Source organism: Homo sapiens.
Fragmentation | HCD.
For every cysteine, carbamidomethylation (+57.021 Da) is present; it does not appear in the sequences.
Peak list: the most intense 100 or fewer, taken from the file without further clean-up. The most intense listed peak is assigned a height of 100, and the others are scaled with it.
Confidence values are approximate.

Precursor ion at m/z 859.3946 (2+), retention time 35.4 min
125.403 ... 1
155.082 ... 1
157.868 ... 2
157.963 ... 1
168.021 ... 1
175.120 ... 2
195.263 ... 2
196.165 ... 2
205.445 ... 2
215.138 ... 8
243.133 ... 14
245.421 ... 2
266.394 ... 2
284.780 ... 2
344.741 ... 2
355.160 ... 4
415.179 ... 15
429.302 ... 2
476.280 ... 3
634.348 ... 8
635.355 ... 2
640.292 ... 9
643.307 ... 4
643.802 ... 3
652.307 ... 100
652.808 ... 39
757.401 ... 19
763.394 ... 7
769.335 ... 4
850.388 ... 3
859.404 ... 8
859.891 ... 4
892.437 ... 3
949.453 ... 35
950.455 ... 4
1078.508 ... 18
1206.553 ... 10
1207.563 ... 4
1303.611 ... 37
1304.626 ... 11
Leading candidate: LEGDPGAEGEEGTTTVR, probability 99%
Mods: none
Explained intensity: 84%
Bond coverage: 10 of 16
Protein: 7SK snRNA methylphosphate capping enzyme (MEPCE, Q7L2J0)
Residues: 502-518
Taxon: Homo sapiens
Measured neutral mass: 1716.775 Da
Order taken from the database: L1-E2, G3-D4, G6-A7, G12-T13, T14-V16
Assigned peaks:
155.082 int. PG
175.120 y1
215.138 a2
243.133 b2
355.160 int. PGAE
415.179 b4
476.280 y4
634.348 y6
635.355 y6 13C
640.292 b7
643.307 y13-H2O 2+
652.307 y13 2+
652.808 y13 2+ 13C
763.394 y7
769.335 b8
850.388 parent-H2O 2+
892.437 y8
949.453 y9
950.455 y9 13C
1078.508 y10
1206.553 y12
1207.563 y12 13C
1303.611 y13